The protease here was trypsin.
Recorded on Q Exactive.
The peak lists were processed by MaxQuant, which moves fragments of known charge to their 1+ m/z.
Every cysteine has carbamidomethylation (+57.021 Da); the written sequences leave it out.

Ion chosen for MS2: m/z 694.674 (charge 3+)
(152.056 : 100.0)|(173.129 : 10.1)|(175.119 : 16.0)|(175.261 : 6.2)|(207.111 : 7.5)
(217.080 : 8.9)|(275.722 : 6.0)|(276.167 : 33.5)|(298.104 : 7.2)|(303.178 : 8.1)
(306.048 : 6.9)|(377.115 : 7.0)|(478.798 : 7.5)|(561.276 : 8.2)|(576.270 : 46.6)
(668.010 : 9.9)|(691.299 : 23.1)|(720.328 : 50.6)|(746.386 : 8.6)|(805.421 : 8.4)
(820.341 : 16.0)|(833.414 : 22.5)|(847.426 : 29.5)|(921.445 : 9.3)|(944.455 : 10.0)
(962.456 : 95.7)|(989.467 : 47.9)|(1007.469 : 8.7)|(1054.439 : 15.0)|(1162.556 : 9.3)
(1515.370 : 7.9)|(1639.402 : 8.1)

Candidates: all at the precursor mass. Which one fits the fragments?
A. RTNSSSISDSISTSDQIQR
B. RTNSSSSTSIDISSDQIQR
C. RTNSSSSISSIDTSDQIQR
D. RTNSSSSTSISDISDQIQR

C - RTNSSSSISSIDTSDQIQR. The b and y ion matches total 5 for A, 5 for B, 9 for C and 4 for D.

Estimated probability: 0.99
Fragment annotation:
175.119 y1
217.080 internal-DT
303.178 y2
720.328 b7
746.386 y6
805.421 a8
833.414 b8
847.426 y7
944.455 y8-H2O
962.456 y8
989.467 b10-H2O
1007.469 b10
1162.556 y10